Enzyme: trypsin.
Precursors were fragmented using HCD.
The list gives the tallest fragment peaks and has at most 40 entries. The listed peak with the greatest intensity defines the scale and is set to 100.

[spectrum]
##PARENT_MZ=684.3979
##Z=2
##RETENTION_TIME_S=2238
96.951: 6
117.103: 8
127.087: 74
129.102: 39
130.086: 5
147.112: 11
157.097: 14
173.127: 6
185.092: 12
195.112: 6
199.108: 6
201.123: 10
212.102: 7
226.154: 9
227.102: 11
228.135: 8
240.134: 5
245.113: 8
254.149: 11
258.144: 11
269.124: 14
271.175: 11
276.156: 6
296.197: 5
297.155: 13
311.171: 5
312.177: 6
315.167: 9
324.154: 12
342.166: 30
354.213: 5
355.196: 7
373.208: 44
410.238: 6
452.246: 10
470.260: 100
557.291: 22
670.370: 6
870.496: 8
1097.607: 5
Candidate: [Carbamyl]-VKGGLSIISPPEK, likely, 75%; or VK[Carbamyl]GGLSIISPPEK, unlikely, 10%
Ions assigned (first sequence):
| m/z | ion |
|---|---|
| 147.112 | y1 |
| 276.156 | y2 |
| 373.208 | y3 |
| 470.260 | y4 |
| 557.291 | y5 |
| 670.370 | y6 |
| 870.496 | y8 |
| 1097.607 | y11 |
| 271.175 | b2 |
| 129.102 | y1-H2O |
| 130.086 | y1-NH3 |
| 258.144 | y2-H2O |
| 355.196 | y3-H2O |
| 452.246 | y4-H2O |
| 254.149 | b2-NH3 |
| 311.171 | b3-NH3 |
| 157.097 | int. SP-CO |
| 173.127 | int. LS-CO |
| 185.092 | int. SP |
| 195.112 | int. PP |
| 199.108 | int. PE-CO |
| 201.123 | int. LS |
| 227.102 | int. PE |
| 228.135 | int. GGL |
| 315.167 | int. GGLS |
| 324.154 | int. PPE |